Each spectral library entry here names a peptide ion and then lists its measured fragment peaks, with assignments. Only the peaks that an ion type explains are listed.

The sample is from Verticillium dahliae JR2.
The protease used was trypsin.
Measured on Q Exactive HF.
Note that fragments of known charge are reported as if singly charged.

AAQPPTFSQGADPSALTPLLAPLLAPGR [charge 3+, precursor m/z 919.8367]
1426.654(4) = b15
1331.834(1) = y13
1218.762(12) = y12
1171.542(6) = b12
1117.709(100) = y11
1056.504(5) = b11
1020.650(6) = y10
928.444(3) = b9
907.570(17) = y9
794.488(31) = y8
723.451(71) = y7
713.359(6) = b7
658.316(3) = int PPTFSQ
566.294(2) = b6
559.359(1) = y11(2+)
530.261(2) = int PPTFS
513.316(5) = y5
470.258(4) = int PSALT
425.276(1) = int LTPL
400.231(8) = y4
395.265(9) = int PLLA
369.212(3) = int PSAL
368.194(2) = b4
329.193(14) = y3
324.228(17) = int PLL
312.163(1) = y3-17
296.161(3) = int PPT
282.181(3) = int LAP
278.150(1) = int PPT-18
271.140(9) = b3
256.128(3) = int PSA
243.146(1) = a3
238.119(6) = int PSA-18
215.139(2) = int LT
211.144(18) = int PL
Confidence: 0.99